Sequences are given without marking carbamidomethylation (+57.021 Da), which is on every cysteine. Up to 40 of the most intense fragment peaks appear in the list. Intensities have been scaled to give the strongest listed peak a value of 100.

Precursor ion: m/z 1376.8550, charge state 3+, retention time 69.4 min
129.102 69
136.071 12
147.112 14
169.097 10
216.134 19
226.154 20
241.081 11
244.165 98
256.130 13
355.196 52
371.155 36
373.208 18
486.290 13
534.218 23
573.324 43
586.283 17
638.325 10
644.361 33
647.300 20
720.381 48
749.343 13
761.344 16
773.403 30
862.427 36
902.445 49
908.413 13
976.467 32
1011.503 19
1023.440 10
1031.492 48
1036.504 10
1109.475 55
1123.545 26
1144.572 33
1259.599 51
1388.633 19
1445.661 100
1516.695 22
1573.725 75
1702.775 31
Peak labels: 147.11 (y1 +K), 244.17 (y2 +P), 373.21 (y3 +E), 486.29 (y4 +L), 573.32 (y5 +S), 644.36 (y6 +A), 773.40 (y7 +E), 902.45 (y8 +E), 1031.49 (y9 +E), 1144.57 (y10 +L), 1259.60 (y11 +D), 1388.63 (y12 +E), 1445.66 (y13 +G), 1516.70 (y14 +A), 1573.73 (y15 +G), 1702.78 (y16 +E), 216.13 (b2 +SK), 586.28 (b6), 749.34 (b7 +Y), 862.43 (b8 +L), 976.47 (b9 +N), 1123.55 (b10 +F), 129.10 (y1-H2O), 226.15 (y2-H2O), 355.20 (y3-H2O), 169.10 (int PA), 256.13 (int PAS), 371.16 (int PASD), 534.22 (int PASDY), 647.30 (int PASDYL)
Peptide: SKPASDYLNFDS[Phospho]DS[Phospho]GQES[Phospho]EEEGAGEDLEEEASLEPK (0.90)
Chemical formula: C161H245N40O81P3
Mass error: -1.5 ppm
Explained intensity: 84%
Observed mass: 4127.543 Da

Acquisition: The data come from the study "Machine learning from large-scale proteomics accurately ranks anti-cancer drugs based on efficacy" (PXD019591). Source organism: Homo sapiens. The sample: material: cancer cell line. The proteins were cleaved with trypsin. The peptides were measured on Q Exactive Plus.